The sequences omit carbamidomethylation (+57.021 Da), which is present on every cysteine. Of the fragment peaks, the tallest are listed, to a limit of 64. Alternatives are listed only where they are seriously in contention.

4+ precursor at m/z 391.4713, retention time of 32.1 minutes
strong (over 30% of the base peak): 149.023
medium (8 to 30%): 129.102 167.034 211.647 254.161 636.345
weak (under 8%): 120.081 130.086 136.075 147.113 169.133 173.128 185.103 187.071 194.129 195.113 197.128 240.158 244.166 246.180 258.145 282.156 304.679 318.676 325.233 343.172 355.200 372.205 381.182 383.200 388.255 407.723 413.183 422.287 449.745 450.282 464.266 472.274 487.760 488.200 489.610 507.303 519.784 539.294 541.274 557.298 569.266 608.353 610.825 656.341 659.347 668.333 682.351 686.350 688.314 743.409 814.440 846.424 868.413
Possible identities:
  PRPVGQ[Deamidated]LADRPEVK (99%)
Modified residues: deamidation on Q6 | Share of listed intensity explained: 30% | Cleavages seen: 9 of 13 | Species: Homo sapiens | Order not shown by the fragments: P1-R2, P3-V4, D9-R10, P11-E12
Fragment ions:
  129.10 y1-H2O
  130.09 y1-NH3
  147.11 y1
  246.18 y2
  254.16 b2
  318.68 b6(2+)
  343.17 internal ADR
  372.21 y6(2+)
  383.20 internal RPE
  407.72 y7(2+)
  422.29 a4
  450.28 b4
  464.27 y8(2+)
  472.27 y4
  507.30 b5
  519.78 y9-H2O(2+)
  557.30 y10(2+)
  608.35 a6
  636.35 b6
  659.35 b12(2+)
  743.41 y6
  814.44 y7

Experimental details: Sample species: Homo sapiens. Fragmentation technique: HCD.